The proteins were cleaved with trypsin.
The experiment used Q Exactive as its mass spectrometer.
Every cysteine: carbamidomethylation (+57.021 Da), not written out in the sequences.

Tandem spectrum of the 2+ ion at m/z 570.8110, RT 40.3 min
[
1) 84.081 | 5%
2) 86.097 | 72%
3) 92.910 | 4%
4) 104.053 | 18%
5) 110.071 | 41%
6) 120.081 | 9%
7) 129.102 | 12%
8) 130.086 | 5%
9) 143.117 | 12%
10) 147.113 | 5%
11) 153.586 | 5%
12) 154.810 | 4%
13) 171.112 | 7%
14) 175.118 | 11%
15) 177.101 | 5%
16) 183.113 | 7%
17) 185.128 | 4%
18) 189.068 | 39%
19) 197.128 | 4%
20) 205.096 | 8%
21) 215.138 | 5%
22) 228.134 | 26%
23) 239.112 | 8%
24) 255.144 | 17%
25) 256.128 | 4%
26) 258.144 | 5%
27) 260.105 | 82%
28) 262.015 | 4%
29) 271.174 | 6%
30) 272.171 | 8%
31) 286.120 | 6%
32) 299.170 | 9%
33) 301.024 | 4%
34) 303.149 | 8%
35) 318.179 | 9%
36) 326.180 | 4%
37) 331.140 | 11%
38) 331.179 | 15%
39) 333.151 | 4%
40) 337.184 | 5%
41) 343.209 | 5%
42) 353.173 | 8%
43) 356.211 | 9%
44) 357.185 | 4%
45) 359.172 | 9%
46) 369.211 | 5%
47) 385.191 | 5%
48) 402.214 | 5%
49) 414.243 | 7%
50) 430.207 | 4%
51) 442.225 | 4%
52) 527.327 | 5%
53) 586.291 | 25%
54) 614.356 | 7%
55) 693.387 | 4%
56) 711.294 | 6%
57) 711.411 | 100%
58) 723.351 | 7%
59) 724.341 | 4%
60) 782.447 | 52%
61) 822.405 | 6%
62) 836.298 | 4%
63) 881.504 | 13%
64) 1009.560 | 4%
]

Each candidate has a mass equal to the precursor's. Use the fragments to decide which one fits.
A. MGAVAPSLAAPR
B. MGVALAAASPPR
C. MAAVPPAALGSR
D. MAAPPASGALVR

Answer: A

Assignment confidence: high, 99%
Assignments: 711.41: y7 | 260.11: b3 | 86.10: imm. L/I | 782.45: y8 | 189.07: b2 | 228.13: int. GAV | 104.05: imm. M | 255.14: y2-NH3 | 331.18: a4 | 881.50: y9 | 143.12: int. AV-CO | 175.12: y1 | 299.17: y6-NH3(2+) | 356.21: y7(2+) | 359.17: b4 | 272.17: y2 | 614.36: y6 | 171.11: int. AV | 414.24: y4 | 527.33: y5 | 402.21: a5 | 369.21: int. APSL | 343.21: y3 | 256.13: int. APS | 1009.56: y11 | 326.18: y3-NH3 | 430.21: b5 | 185.13: int. LA